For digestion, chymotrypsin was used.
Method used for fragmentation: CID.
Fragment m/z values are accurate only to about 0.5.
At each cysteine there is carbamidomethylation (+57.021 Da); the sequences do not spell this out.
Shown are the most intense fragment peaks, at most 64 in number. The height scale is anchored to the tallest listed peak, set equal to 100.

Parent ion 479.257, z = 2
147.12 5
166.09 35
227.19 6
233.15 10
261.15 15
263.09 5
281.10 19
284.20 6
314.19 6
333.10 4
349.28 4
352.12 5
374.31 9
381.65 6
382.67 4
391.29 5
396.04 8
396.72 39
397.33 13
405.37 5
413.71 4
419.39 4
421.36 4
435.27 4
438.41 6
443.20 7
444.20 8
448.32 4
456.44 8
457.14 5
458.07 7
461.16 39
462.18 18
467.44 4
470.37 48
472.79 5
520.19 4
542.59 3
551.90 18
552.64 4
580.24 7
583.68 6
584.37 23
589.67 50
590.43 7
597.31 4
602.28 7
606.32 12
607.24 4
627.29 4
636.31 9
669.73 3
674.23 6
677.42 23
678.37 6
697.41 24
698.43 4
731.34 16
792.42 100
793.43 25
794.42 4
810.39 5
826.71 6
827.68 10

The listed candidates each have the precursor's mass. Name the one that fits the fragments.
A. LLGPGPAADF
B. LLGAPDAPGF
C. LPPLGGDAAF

The peptide is LLGPGPAADF (A).

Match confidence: 99%
Peak labels:
  166.09 y1+
  227.19 b2+
  263.09 y2-H2O+
  281.10 y2+
  284.20 b3+
  352.12 y3+
  438.41 b5+
  470.37 precursor-H2O++
  520.19 y5+
  606.32 b7+
  607.24 b7+ isotope
  674.23 y7+
  677.42 b8+
  678.37 b8+ isotope
  731.34 y8+
  792.42 b9+
  793.43 b9+ isotope